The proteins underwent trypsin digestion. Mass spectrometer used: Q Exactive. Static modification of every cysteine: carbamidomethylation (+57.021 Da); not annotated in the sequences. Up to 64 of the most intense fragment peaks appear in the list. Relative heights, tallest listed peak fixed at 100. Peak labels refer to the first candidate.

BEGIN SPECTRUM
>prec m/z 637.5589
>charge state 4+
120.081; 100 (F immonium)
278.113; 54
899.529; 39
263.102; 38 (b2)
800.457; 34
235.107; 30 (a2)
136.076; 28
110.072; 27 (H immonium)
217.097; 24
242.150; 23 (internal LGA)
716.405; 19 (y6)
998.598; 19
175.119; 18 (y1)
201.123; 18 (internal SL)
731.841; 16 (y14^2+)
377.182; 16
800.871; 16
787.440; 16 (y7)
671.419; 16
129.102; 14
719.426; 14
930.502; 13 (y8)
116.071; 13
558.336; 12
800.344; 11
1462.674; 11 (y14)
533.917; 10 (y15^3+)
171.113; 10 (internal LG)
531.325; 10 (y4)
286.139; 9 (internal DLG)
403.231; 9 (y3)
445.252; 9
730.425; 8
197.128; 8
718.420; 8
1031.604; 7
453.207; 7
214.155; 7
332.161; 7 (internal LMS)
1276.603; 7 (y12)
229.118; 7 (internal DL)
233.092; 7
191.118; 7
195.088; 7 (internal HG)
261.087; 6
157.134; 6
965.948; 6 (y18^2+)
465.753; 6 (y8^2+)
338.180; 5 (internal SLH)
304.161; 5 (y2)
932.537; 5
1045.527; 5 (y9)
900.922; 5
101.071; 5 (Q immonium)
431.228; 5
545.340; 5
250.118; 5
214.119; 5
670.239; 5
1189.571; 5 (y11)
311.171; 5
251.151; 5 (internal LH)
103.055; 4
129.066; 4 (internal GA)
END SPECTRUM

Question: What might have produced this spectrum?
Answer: FDLGALMSLHGESGSDE[Methyl]AGQKVER
Chance of being right: 0.90
Next best: none in contention